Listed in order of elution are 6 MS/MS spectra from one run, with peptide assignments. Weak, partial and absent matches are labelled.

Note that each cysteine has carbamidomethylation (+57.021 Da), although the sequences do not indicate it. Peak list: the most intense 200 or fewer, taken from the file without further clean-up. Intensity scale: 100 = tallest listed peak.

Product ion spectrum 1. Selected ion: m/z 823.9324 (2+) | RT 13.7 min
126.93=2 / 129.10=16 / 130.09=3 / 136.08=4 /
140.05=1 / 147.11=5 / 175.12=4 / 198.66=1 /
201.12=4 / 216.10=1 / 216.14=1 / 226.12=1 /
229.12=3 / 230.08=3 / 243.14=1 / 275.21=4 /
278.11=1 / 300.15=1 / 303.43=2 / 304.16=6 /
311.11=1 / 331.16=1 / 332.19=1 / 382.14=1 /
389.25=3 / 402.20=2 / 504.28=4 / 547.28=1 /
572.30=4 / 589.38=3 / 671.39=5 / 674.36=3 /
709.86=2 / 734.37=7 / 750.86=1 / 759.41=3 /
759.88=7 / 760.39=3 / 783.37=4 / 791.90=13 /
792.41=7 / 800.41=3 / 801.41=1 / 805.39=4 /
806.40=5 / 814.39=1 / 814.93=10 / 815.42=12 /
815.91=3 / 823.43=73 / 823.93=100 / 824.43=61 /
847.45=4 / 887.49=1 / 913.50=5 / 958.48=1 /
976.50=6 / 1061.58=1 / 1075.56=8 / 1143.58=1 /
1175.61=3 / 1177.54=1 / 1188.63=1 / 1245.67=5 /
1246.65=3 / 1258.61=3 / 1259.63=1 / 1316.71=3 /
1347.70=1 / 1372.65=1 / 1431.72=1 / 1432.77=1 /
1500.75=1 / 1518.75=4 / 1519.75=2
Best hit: KSDAGLVEISE[Methyl]DNKK 0.85 / none of these 0.15
Precursor neutral mass: 1645.850 Da
Order not shown by the fragments: S10-E11
Peak assignments:
* 823.93 = parent++
* 824.43 = parent++ iso1
* 129.10 = y(1)-H2O
* 815.42 = parent-NH3++
* 814.93 = parent-H2O++
* 1075.56 = y(9)
* 759.88 = y(14)++
* 734.37 = y(6)
* 976.50 = y(8)
* 671.39 = b(7)
* 913.50 = b(9)
* 1245.67 = y(11)
* 147.11 = y(1)
* 847.45 = y(7)
* 572.30 = b(6)
* 1518.75 = y(14)
* 504.28 = y(4)
* 275.21 = y(2)
* 201.12 = IS internal
* 1316.71 = y(12)
* 1258.61 = b(12)
* 229.12 = VE internal
* 389.25 = y(3)
* 130.09 = y(1)-NH3
* 800.41 = b(8)
* 760.39 = y(14)++ iso1
* 1519.75 = y(14) iso1
* 402.20 = b(4)
* 1372.65 = b(13)
* 243.14 = NK internal
* 1431.72 = y(13)
* 1188.63 = y(10)
* 1500.75 = b(14)
* 331.16 = b(3)
* 216.14 = b(2)
* 1143.58 = b(11)
* 958.48 = y(8)-H2O

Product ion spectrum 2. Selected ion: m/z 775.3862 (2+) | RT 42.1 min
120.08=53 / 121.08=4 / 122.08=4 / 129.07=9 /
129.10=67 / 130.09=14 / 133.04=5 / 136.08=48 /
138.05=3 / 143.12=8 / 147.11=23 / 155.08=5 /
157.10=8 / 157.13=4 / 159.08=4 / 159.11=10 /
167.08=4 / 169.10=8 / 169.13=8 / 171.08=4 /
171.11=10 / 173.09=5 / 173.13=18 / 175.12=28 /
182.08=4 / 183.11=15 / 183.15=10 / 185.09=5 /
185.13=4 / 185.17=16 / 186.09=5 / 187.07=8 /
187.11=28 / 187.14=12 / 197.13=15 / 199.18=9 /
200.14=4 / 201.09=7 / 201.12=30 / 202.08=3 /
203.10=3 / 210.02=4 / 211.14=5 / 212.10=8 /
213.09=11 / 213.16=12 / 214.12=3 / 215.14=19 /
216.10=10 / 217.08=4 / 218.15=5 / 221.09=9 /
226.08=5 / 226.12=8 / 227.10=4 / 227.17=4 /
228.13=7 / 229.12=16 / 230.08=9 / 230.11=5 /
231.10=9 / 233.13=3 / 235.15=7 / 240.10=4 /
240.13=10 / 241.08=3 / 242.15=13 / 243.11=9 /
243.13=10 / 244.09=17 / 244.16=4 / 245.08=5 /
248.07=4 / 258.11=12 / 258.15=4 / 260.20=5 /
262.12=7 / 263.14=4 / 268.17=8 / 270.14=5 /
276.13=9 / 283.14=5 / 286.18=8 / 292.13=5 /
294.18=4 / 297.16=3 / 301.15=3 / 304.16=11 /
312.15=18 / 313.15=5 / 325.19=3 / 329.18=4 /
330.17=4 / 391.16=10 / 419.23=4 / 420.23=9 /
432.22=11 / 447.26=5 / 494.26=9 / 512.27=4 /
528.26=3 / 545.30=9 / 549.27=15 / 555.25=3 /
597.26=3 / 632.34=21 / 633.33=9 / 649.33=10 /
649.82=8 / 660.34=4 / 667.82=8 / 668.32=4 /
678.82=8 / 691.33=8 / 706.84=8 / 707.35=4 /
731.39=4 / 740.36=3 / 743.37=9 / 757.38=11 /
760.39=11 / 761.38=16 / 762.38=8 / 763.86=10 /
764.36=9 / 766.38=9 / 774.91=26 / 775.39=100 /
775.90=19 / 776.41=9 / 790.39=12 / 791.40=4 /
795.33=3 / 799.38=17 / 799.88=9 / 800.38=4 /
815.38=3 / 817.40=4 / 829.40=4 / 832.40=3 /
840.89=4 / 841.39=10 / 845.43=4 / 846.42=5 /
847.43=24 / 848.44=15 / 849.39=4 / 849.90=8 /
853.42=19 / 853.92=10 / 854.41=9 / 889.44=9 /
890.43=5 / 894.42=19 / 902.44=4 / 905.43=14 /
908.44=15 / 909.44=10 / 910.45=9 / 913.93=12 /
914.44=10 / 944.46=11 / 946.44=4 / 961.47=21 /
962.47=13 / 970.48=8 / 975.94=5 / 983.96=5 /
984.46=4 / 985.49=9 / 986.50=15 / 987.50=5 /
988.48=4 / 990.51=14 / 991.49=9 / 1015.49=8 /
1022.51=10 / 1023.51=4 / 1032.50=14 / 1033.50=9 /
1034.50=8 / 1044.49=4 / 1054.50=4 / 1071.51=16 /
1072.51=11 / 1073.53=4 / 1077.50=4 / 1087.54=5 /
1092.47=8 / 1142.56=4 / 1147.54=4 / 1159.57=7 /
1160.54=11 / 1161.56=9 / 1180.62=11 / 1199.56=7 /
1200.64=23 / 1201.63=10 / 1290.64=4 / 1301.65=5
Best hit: SCTPLTVVQCVER via the M+1 peak 0.65 / none of these 0.35
Precursor neutral mass: 1548.758 Da (M+1 peak)
Peak assignments:
* 175.12 = y(1)
* 1200.64 = y(10)
* 986.50 = b(9)
* 990.51 = y(8)
* 790.39 = y(6)
* 304.16 = y(2)
* 766.38 = parent-NH3++
* 889.44 = y(7)
* 691.33 = y(5)
* 987.50 = b(9) iso1
* 133.04 = Imm-C(cam)
* 248.07 = b(2)

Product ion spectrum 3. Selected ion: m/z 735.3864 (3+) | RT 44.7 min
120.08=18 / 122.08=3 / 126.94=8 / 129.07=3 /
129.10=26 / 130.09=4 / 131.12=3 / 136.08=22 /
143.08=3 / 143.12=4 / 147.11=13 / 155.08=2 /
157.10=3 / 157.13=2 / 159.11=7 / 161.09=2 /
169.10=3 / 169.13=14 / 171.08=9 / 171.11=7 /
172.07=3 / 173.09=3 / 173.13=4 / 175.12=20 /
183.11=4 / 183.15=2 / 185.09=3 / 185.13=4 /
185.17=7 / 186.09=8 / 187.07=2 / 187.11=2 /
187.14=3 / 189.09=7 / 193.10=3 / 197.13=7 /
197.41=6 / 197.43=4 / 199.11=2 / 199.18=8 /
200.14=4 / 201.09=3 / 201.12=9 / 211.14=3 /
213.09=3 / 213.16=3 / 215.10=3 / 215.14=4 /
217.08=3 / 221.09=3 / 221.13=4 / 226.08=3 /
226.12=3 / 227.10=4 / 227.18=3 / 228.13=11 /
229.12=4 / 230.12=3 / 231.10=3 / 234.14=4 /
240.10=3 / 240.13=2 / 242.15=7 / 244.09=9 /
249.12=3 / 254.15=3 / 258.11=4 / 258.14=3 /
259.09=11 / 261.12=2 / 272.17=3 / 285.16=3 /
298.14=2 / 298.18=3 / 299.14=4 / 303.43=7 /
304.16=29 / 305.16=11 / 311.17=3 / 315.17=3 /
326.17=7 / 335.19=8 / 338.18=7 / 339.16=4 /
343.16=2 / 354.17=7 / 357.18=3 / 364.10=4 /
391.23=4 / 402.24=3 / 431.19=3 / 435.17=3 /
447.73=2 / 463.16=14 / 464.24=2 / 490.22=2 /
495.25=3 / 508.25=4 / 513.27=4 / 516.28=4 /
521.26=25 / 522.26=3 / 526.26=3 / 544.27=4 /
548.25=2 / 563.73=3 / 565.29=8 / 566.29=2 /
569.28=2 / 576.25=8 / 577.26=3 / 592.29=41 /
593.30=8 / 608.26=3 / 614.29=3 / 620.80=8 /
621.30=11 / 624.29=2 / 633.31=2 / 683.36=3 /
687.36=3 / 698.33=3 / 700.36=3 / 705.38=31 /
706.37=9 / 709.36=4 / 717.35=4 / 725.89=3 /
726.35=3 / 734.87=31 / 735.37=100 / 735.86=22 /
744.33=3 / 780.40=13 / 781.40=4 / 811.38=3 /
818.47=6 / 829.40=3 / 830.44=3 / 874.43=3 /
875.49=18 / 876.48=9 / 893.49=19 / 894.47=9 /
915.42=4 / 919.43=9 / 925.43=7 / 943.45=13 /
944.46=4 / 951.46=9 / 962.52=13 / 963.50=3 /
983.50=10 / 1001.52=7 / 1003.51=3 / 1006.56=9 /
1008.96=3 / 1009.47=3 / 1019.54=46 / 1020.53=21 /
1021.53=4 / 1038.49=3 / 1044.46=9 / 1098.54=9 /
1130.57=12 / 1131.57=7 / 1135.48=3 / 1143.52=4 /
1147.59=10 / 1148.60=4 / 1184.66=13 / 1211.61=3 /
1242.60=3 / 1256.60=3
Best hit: STQGGIGVENLQGSGLIAGETSK via the M+1 peak 0.90
Precursor neutral mass: 2203.137 Da (M+1 peak)
Order not shown by the fragments: S1-T2, Q3-G5, G7-V8
Peak assignments:
* 1019.54 = y(11)
* 592.29 = y(6)
* 705.38 = y(7)
* 129.10 = y(1)-H2O
* 521.26 = y(5)
* 1020.53 = y(11) iso1
* 875.49 = y(9)
* 962.52 = y(10)
* 147.11 = y(1)
* 943.45 = b(10)
* 1130.57 = y(12)-NH3
* 228.13 = GGI internal
* 1147.59 = y(12)
* 171.08 = b(2)-H2O
* 565.29 = y(12)-H2O++
* 593.30 = y(6) iso1
* 335.19 = y(3)
* 189.09 = b(2)
* 1131.57 = y(12)-NH3 iso1
* 242.15 = IAG internal
* 1001.52 = y(11)-H2O
* 925.43 = b(10)-H2O
* 818.47 = y(8)
* 258.11 = AGE internal
* 130.09 = y(1)-NH3
* 339.16 = ENL-H2O internal
* 944.46 = b(10) iso1
* 544.27 = b(6)
* 234.14 = y(2)
* 299.14 = b(3)-H2O
* 516.28 = a(6)
* 1021.53 = y(11) iso2
* 1148.60 = y(12) iso1
* 700.36 = b(8)
* 526.26 = b(6)-H2O
* 829.40 = b(9)
* 522.26 = y(5) iso1
* 811.38 = b(9)-H2O
* 431.19 = b(5)
* 830.44 = y(17)++
* 240.10 = AGE-H2O internal
* 357.18 = ENL internal
* 258.14 = SGL internal
* 285.16 = GGIG internal
* 687.36 = y(7)-H2O
* 315.17 = GSGL internal
* 240.13 = SGL-H2O internal
* 464.24 = y(4)
* 161.09 = a(2)
* 343.16 = VEN internal

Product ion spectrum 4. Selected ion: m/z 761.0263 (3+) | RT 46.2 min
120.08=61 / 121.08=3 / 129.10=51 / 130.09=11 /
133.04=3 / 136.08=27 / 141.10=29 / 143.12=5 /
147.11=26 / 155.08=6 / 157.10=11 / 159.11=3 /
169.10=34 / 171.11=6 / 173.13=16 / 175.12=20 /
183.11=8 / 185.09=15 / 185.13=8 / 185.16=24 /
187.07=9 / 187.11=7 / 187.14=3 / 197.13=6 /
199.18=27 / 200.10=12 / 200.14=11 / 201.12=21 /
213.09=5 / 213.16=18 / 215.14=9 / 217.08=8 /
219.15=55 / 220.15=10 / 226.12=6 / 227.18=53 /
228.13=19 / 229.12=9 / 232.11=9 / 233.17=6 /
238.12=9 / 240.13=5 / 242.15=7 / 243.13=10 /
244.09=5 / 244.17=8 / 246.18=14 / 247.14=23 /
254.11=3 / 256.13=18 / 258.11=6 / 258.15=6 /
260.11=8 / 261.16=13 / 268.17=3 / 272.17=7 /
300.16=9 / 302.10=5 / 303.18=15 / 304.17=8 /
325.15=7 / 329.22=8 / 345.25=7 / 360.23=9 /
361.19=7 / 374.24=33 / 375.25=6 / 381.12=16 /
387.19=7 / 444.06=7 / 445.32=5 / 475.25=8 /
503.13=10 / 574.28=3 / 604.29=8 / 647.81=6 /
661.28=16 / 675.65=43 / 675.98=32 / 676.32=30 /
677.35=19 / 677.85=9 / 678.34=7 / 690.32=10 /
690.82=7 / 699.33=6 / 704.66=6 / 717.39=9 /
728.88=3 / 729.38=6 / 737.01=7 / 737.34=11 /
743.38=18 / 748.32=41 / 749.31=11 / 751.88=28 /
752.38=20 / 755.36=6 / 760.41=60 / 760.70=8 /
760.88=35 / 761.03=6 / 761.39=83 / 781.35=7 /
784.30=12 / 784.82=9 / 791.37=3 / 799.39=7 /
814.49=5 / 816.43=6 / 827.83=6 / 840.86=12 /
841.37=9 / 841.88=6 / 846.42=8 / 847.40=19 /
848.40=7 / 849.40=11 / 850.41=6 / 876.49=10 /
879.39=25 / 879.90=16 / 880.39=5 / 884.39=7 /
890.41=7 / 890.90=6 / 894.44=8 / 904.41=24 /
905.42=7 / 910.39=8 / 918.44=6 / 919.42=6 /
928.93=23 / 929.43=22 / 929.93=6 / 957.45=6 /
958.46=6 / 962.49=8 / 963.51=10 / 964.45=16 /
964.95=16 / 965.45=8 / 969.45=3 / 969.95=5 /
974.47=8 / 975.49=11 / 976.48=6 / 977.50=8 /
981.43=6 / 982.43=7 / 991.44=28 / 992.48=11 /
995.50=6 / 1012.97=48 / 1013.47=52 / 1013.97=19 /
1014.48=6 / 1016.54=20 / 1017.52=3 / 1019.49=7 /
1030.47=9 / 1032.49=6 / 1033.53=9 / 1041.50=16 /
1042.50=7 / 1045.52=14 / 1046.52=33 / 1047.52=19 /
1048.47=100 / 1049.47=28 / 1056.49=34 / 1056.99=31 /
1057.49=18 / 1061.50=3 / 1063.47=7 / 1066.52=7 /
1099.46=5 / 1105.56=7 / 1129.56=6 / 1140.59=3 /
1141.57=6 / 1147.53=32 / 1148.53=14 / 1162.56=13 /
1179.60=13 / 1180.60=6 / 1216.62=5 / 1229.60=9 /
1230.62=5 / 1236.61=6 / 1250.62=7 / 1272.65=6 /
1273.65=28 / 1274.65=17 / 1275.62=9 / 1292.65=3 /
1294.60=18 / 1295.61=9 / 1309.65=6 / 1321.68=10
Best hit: APSPAVCEDERTDCYALVVK via the M+1 peak 0.99
Precursor neutral mass: 2280.057 Da (M+1 peak)
Order not shown by the fragments: C7-D9, E10-L17
Peak assignments:
* 1013.47 = y(17)++ iso1
* 129.10 = y(1)-H2O
* 1012.97 = y(17)++
* 675.65 = y(17)+++
* 169.10 = b(2)
* 1056.49 = y(18)++
* 675.98 = y(17)+++ iso1
* 1056.99 = y(18)++ iso1
* 676.32 = y(17)+++ iso2
* 141.10 = a(2)
* 136.08 = Imm-Y
* 147.11 = y(1)
* 879.39 = y(14)++
* 928.93 = y(15)++
* 929.43 = y(15)++ iso1
* 228.13 = a(3)
* 1013.97 = y(17)++ iso2
* 677.35 = y(11)++
* 256.13 = b(3)
* 1057.49 = y(18)++ iso2
* 964.95 = y(16)++ iso1
* 173.13 = y(3)++
* 964.45 = y(16)++
* 879.90 = y(14)++ iso1
* 246.18 = y(2)
* 130.09 = y(1)-NH3
* 737.34 = y(19)+++ iso1
* 238.12 = b(3)-H2O
* 677.85 = y(11)++ iso1
* 965.45 = y(16)++ iso2
* 678.34 = y(11)++ iso2
* 737.01 = y(19)+++
* 345.25 = y(3)
* 929.93 = y(15)++ iso2
* 1014.48 = y(17)++ iso3
* 704.66 = y(18)+++
* 133.04 = Imm-C(cam)
* 268.17 = PAV internal

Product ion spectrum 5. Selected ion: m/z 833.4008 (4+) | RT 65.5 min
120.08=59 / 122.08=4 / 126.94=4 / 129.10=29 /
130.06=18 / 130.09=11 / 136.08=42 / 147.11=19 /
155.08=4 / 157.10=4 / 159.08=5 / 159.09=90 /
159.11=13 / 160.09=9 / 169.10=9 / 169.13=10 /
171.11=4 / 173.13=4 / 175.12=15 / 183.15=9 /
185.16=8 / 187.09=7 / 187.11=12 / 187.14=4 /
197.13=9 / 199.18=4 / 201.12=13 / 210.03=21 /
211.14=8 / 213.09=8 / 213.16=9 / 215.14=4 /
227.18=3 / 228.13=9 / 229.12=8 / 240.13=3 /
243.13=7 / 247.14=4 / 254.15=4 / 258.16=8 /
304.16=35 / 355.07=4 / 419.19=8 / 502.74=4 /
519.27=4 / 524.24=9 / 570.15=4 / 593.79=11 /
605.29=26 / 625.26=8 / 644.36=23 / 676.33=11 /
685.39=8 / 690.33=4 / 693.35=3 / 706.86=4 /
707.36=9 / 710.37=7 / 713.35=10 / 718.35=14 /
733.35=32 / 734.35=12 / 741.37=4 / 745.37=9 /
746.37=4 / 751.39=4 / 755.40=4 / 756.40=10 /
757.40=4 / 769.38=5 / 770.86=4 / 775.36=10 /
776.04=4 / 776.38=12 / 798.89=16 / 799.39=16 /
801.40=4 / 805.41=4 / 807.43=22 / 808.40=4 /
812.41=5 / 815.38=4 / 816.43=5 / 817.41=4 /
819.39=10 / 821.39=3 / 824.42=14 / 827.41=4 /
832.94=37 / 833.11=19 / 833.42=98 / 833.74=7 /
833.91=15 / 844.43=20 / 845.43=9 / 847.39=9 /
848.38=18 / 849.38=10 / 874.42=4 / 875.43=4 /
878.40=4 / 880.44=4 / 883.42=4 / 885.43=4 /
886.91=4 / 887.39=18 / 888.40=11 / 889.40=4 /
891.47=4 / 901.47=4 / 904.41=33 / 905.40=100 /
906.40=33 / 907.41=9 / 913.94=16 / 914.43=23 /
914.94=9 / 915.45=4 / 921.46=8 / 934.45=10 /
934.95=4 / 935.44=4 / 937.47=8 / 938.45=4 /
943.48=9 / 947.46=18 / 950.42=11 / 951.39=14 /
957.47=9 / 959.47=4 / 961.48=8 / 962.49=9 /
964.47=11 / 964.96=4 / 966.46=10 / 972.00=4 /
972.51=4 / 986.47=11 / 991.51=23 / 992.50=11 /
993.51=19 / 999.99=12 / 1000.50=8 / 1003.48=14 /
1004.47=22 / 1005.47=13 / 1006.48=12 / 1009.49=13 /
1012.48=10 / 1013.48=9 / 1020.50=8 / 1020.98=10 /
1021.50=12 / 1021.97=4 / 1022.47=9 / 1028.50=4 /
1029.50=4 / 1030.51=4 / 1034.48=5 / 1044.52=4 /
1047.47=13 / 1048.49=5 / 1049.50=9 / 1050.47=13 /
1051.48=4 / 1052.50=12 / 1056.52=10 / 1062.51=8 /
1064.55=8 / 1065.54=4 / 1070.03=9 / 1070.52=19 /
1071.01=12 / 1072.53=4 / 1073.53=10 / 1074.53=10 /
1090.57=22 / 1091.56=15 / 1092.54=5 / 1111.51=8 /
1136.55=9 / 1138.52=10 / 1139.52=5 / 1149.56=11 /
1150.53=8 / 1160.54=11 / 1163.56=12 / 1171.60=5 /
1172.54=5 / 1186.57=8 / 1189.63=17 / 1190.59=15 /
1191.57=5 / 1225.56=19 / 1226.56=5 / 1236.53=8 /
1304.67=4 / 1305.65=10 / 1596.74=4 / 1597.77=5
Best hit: SVLDSKDVFVVDN[Deamidated]GKECFVWVGNGASVDER via the M+2 peak 0.85 / none of these 0.15
Precursor neutral mass: 3329.574 Da (M+2 peak)
Order not shown by the fragments: S1-V2, L3-D7, N13-C17, S26-V27
Peak assignments:
* 159.09 = Imm-W
* 120.08 = Imm-F
* 304.16 = y(2)
* 904.41 = y(9)
* 733.35 = y(7)
* 605.29 = y(5)
* 991.51 = b(9)
* 1090.57 = b(10)
* 844.43 = b(8)
* 1070.52 = b(19)++
* 887.39 = y(9)-NH3
* 1189.63 = b(11)
* 1091.56 = b(10) iso1
* 175.12 = y(1)
* 1003.48 = y(10)
* 718.35 = y(13)++
* 159.11 = a(2)
* 776.38 = b(20)+++ iso1
* 1163.56 = b(20)++
* 187.11 = b(2)
* 734.35 = y(7) iso1
* 1071.01 = b(19)++ iso1
* 1160.54 = y(21)-H2O++
* 888.40 = y(9)-NH3 iso1
* 676.33 = y(6)
* 1012.48 = b(18)-NH3++
* 1020.98 = b(18)++
* 847.39 = y(8)
* 160.09 = Imm-W iso1
* 745.37 = b(7)
* 845.43 = b(8) iso1
* 169.10 = b(2)-H2O
* 419.19 = y(3)
* 1172.54 = y(11)-NH3
* 1304.67 = b(12)
* 776.04 = b(20)+++
* 746.37 = b(7) iso1
* 827.41 = b(8)-NH3
* 938.45 = b(17)-H2O++
* 889.40 = y(9)-NH3 iso2

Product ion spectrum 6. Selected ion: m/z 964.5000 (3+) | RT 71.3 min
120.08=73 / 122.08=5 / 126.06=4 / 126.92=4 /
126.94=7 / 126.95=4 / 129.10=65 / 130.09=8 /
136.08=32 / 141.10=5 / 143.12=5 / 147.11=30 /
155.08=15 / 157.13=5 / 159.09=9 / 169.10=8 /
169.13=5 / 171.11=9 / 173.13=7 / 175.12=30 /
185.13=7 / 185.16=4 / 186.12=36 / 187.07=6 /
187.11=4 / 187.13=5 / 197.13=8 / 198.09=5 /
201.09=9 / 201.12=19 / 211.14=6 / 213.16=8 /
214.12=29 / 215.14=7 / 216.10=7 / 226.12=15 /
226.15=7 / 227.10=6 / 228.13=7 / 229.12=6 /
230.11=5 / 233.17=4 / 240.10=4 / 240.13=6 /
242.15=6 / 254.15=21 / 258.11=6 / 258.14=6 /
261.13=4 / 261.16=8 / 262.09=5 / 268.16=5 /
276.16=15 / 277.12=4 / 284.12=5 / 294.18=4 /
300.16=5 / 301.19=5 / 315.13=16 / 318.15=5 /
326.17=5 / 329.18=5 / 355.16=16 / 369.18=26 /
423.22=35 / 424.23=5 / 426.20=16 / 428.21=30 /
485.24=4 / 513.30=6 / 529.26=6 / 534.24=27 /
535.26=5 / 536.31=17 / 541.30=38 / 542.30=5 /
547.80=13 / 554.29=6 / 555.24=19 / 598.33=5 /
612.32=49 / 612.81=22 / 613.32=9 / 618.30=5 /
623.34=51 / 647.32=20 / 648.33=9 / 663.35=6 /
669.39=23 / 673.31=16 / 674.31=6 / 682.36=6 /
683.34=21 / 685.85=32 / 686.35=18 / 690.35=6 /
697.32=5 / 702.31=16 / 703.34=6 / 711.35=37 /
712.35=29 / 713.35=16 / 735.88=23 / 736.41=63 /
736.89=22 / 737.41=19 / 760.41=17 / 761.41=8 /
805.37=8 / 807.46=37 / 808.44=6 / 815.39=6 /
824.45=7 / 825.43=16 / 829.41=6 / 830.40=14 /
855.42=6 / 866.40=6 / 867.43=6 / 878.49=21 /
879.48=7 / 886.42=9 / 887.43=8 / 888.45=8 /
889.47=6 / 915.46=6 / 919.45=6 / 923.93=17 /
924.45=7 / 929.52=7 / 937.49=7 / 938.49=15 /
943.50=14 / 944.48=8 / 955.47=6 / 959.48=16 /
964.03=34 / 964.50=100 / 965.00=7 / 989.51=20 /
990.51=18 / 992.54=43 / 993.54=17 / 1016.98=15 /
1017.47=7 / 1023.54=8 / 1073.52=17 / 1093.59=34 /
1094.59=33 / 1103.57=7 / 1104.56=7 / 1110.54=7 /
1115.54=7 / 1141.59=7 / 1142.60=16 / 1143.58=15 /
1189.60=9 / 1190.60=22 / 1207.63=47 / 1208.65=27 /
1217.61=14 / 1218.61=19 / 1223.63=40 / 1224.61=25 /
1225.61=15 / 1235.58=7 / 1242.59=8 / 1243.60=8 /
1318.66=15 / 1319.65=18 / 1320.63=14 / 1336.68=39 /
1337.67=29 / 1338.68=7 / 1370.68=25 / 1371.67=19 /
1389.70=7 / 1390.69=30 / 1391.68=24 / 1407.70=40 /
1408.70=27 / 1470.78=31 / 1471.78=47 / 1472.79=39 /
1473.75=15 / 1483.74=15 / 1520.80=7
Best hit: LGEQLKPQEAEFLAENTNAALSLFEK via the M+1 peak 0.99
Precursor neutral mass: 2890.478 Da (M+1 peak)
Order not shown by the fragments: L1-G2, P7-E9, A20-L21
Peak assignments:
* 120.08 = Imm-F
* 129.10 = y(1)-H2O
* 623.34 = y(5)
* 612.32 = b(11)++
* 1207.63 = y(11)
* 992.54 = y(9)
* 1223.63 = b(11)
* 1407.70 = y(13)
* 1336.68 = y(12)
* 541.30 = b(5)
* 807.46 = y(7)
* 423.22 = y(3)
* 1093.59 = y(10)
* 1094.59 = y(10) iso1
* 685.85 = b(12)++
* 147.11 = y(1)
* 1390.69 = y(13)-NH3
* 428.21 = b(4)
* 1408.70 = y(13) iso1
* 1370.68 = b(12)
* 1391.68 = y(13)-NH3 iso1
* 669.39 = b(6)
* 1190.60 = y(11)-NH3
* 612.81 = b(11)++ iso1
* 878.49 = y(8)
* 201.12 = LS internal
* 555.24 = PQEAE internal
* 1319.65 = y(12)-NH3
* 686.35 = b(12)++ iso1
* 536.31 = y(4)
* 993.54 = y(9) iso1
* 315.13 = GEQ internal
* 426.20 = PQEA internal
* 355.16 = PQE internal
* 825.43 = y(15)-H2O++
* 702.31 = PQEAEF internal
* 276.16 = y(2)
* 226.12 = PQ internal
* 1318.66 = y(12)-H2O
* 547.80 = b(10)++
* 171.11 = b(2)
* 201.09 = EA internal
* 1189.60 = y(11)-H2O
* 613.32 = b(11)++ iso2
* 261.16 = FL internal
* 130.09 = y(1)-NH3
* 1023.54 = b(9)
* 216.10 = NT internal
* 226.15 = KP internal
* 185.13 = LA internal
* 1389.70 = y(13)-H2O
* 879.48 = y(8) iso1
* 173.13 = LS-CO internal
* 1520.80 = y(14)
* 513.30 = a(5)
* 187.07 = GE internal
* 258.11 = EQ internal
* 242.15 = QL internal
* 258.14 = y(2)-H2O
* 157.13 = LA-CO internal
* 542.30 = b(5) iso1
* 143.12 = a(2)
* 198.09 = NT-H2O internal
* 230.11 = EQ-CO internal
* 300.16 = b(3)
* 424.23 = y(3) iso1
* 277.12 = EF internal
* 240.10 = EQ-H2O internal
* 233.17 = FL-CO internal

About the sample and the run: For digestion, trypsin was used. Fragmentation = HCD.